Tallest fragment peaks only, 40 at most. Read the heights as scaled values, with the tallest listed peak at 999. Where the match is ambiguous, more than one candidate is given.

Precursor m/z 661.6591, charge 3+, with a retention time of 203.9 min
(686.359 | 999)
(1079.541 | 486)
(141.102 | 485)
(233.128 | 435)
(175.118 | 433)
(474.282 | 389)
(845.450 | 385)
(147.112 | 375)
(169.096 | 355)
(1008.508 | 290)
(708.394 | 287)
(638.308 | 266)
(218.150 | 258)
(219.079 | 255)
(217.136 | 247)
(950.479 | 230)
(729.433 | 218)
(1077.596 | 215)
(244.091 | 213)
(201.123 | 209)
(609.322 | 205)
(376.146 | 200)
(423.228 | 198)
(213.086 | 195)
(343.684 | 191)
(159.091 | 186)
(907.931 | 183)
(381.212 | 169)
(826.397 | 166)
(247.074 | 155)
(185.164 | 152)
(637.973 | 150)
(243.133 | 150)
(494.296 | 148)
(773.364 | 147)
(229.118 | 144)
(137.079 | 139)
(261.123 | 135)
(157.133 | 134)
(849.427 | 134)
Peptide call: MLTC[+57.0215]ATLLETYPDLWR
Assignment confidence: very likely
Competing matches: none found
Mods: carbamidomethylation on C4
Chemical formula: C89H139N21O26S2
Measured neutral mass: 1981.955 Da
Peptide ends: one end was not made by the enzyme
Order not fixed by the main ion series: M1-E9, P12-D13, L14-W15
Peak labels: W immonium (159.091) | y1 (175.118) | a2 (217.136) | y5^2+ (343.684) | y3 (474.282) | y5 (686.359) | b7-18 (773.364) | y6 (849.427) | y7 (950.479)

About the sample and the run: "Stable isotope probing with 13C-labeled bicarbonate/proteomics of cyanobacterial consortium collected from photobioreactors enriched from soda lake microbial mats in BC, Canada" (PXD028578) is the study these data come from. The sample: organism: cyanobacterial consortium (Candidatus Phormidium alkaliphilum with heterotrophic bacteria); material: cell pellet; treatment: 13C-bicarbonate (2% 13C); setting: stirred photobioreactor, 16:8 h light:dark. For digestion, trypsin was used. The instrument in this experiment was Q Exactive; ions were fragmented by HCD.